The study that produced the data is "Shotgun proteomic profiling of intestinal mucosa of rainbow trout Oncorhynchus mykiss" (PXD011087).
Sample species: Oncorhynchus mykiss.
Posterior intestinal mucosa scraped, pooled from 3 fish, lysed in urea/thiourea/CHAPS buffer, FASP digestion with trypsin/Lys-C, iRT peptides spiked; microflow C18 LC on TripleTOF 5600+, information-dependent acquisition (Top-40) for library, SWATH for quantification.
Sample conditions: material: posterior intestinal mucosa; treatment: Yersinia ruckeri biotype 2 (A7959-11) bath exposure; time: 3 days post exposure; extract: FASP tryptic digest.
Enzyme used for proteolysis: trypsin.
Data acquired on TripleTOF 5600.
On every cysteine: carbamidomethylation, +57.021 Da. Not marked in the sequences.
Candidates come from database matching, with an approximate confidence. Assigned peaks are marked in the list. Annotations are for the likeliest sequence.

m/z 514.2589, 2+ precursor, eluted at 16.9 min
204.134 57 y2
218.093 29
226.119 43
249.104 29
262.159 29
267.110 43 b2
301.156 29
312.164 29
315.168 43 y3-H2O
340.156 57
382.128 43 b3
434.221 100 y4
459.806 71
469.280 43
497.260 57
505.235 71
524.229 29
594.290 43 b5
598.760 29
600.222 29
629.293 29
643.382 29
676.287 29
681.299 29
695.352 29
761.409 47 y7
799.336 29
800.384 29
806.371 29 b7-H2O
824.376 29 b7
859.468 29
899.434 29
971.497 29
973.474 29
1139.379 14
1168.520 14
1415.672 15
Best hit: HEDIVTEGK [fairly confident]
Calculated monoisotopic mass: 1026.4982 Da
Precursor error: +4.9 ppm
Intensity explained: 32%
Backbone bonds with an ion: 4 of 8
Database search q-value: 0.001
Residues whose order the peaks leave open: H1-E2, I4-V5, T6-E7, G8-K9